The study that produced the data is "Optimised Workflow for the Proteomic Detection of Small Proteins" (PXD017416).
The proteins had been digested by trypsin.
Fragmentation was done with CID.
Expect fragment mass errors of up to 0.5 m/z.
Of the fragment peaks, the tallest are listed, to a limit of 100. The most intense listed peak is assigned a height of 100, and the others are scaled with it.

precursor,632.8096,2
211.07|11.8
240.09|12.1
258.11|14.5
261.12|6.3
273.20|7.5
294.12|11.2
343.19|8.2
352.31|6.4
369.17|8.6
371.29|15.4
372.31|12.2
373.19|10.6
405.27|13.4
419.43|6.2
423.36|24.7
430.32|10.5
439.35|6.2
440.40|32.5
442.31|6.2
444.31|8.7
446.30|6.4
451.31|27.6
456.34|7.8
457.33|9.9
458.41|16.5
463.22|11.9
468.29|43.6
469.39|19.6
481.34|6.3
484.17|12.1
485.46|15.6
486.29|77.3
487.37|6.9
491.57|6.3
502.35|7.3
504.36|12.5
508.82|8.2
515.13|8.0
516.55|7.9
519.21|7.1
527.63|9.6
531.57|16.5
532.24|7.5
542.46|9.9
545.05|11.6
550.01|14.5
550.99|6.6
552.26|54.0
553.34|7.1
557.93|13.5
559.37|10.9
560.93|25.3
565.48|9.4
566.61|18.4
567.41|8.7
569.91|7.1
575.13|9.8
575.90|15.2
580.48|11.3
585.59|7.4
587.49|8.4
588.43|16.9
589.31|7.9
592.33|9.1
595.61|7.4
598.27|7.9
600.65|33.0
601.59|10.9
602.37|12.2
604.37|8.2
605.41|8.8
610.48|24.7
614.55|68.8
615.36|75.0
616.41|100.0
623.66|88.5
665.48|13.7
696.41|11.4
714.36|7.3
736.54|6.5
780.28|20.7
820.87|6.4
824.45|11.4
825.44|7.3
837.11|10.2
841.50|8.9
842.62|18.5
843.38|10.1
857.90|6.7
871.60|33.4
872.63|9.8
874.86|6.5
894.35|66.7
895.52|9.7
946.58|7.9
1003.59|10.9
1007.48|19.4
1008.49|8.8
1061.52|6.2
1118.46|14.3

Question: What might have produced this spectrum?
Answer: GSLLNDIEEM(ox)K
Chance of being right: 0.99
Close rivals: none found

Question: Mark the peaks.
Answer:
240.09,b3-H2O
258.11,b3
294.12,y2
343.19,a4
371.29,b4
405.27,y3-H2O
423.36,y3
468.29,b5-NH3
485.46,b5
504.36,y8^2
552.26,y4
553.34,y4 13C
560.93,y9^2
604.37,y10^2
623.66,prec-H2O^2
665.48,y5
696.41,b7-NH3
780.28,y6
824.45,b8-H2O
842.62,b8
894.35,y7
895.52,y7 13C
1007.48,y8
1008.49,y8 13C
1118.46,b10

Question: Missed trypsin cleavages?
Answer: No missed cleavages.

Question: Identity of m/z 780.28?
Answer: Peak m/z 780.28 -> y6: the last 6 residues (DIEEMK), charge 1+.

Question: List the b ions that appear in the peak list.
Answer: b3, b4, b5, b8 and b10.